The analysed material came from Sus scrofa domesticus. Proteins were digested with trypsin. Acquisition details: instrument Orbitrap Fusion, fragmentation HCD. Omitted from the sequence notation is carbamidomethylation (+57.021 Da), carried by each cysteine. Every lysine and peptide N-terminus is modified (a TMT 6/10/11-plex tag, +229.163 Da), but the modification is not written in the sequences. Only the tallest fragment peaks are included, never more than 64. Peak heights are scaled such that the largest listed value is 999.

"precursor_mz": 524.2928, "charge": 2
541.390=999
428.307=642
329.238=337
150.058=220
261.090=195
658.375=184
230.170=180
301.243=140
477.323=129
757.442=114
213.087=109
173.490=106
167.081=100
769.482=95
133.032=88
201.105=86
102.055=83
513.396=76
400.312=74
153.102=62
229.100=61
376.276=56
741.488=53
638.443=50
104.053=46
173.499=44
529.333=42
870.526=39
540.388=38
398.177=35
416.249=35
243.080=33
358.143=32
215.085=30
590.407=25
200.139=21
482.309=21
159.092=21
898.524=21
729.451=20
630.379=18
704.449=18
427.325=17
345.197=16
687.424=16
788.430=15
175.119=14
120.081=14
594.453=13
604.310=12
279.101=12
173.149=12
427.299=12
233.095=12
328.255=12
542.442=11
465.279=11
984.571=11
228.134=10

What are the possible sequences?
{"VVLPMEM": 0.98}

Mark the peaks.
150.06 → y1 +M
279.10 → y2 +E
329.24 → b1 +V
428.31 → b2 +V
541.39 → b3 +L
638.44 → b4 +P
769.48 → b5 +M
898.52 → b6 +E
261.09 → y2-H2O
301.24 → a1
400.31 → a2
513.40 → a3
741.49 → a5
870.53 → a6
201.11 → int(PM-CO)
229.10 → int(PM)
358.14 → int(PME)
102.06 → imm. E
104.05 → imm. M
230.17 → whole tag

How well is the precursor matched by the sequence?
Compared with the calculated m/z (524.2926), the error amounts to +0.3 ppm.

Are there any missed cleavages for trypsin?
The peptide contains none.